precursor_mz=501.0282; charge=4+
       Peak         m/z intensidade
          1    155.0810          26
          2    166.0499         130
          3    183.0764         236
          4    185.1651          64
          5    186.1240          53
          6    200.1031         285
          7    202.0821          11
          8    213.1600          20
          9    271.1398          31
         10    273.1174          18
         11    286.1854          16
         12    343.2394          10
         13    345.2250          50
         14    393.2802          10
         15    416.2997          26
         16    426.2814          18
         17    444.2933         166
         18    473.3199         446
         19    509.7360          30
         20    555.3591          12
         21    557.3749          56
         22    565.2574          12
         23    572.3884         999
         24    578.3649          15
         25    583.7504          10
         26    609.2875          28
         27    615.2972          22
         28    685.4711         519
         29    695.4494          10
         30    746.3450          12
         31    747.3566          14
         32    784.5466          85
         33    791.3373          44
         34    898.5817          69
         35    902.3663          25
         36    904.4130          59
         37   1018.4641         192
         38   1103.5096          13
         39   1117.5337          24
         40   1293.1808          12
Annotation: 572.39 y5, 685.47 y6, 473.32 y4, 200.10 b2, 183.08 b2-NH3, 784.55 y7, 898.58 y8, 185.17 VI-CO internal, 271.14 b3, 609.29 b12²⁺, 416.30 y3, 213.16 VI internal, 426.28 VGLR internal, 273.12 ASN internal, 286.19 y2-NH3, 578.36 y11²⁺, 1103.51 b11, 555.36 y5-NH3, 202.08 SN internal, 343.24 y6²⁺
First choice: AQASNMKDSGLNVIVGLRK, very strong
Formula: C84H149N27O27S; Source protein: Ketol-acid reductoisomerase (NADP(+)) (ilvC, A0A060HPS6); Position in protein: 32-50; Protein's organism: Nitrososphaera viennensis; Measured neutral mass: 2000.084 Da; Order not fixed by the main ion series: A1-Q2, S4-D8, S9-L11, L17-K19

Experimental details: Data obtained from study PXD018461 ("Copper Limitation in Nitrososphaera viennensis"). Organism: Nitrososphaera viennensis EN76. Sample conditions: strain: EN76; material: cells; treatment: copper limitation (TETA chelator); time: 13 days; extract: TRIzol protein extract. The proteins underwent trypsin digestion. The data come from Q Exactive Plus. Where isotope peaks gave a fragment's charge, it was converted to its singly charged m/z.